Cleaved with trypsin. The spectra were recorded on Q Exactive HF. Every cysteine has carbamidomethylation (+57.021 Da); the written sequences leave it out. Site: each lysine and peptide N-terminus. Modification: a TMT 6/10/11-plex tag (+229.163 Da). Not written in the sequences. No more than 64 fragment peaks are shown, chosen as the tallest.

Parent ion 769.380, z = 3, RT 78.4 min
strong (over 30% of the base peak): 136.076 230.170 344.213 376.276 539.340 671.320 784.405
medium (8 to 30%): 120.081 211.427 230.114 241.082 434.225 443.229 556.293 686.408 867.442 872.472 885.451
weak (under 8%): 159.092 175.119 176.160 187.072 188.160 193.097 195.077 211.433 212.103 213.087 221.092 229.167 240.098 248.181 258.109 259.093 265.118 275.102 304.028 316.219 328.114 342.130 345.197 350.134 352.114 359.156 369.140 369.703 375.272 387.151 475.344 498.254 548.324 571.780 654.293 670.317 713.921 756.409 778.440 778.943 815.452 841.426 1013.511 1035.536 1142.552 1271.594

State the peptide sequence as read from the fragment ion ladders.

For the precursor at m/z 769.380 in charge state 3+, the neutral mass is 2305.118 Da.

y series, C-terminal end first, starting from the mass of water plus a proton (19.018):
y1 376.276: +357.258 = K(+229.16)
y2 539.340: +163.064 = Y
y3 686.408: +147.068 = F
y4 815.452: +129.044 = E
y5 872.472: +57.020 = G
y6 1035.536: +163.064 = Y
Beyond the last y ion, up to the whole peptide (MH+): 1270.59 = an unassigned stretch

b ladder, read from the N-terminal end, beginning with a proton (1.007):
b1 344.213: +343.206 = N with the terminal +229.16
b3 556.293: +212.080 = a gap, perhaps D + P
b4 671.320: +115.027 = D
b5 784.405: +113.085 = L/I
b6 885.451: +101.046 = T
b7 1013.511: +128.060 = Q
b8 1142.552: +129.041 = E
b9 1271.594: +129.042 = E

Together the steps give N[212.080 Da]DLTQEEYGEFYK, with each open stretch written as its mass. Mass does not tell L from I, so L stands for either.

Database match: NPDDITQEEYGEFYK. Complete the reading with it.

- PD: calculated 212.080, observed 212.080
The peptide's calculated mass is 2305.116 Da.

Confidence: high
Assigned peaks:
imm. F 120.081
imm. Y 136.076
int(GE) 187.072
int(YG-CO) 193.097
int(TQ-H2O) 212.103
int(PD) 213.087
int(YG) 221.092
int(TQ) 230.114
intact tag 230.170
int(QE-H2O) 240.098
int(EE-H2O) 241.082
int(QE) 258.109
int(EE) 259.093
a1 316.219
int(PDD) 328.114
b1 344.213
int(EYG) 350.134
int(TQE) 359.156
int(QEE-H2O) 369.140
y1 376.276
int(QEE) 387.151
y2 539.340
b3 556.293
b4-NH3 654.293
b4 671.320
y3 686.408
a5 756.409
b5 784.405
y4 815.452
b6-H2O 867.442
y5 872.472
b6 885.451
b7 1013.511
y6 1035.536
b8 1142.552
b9 1271.594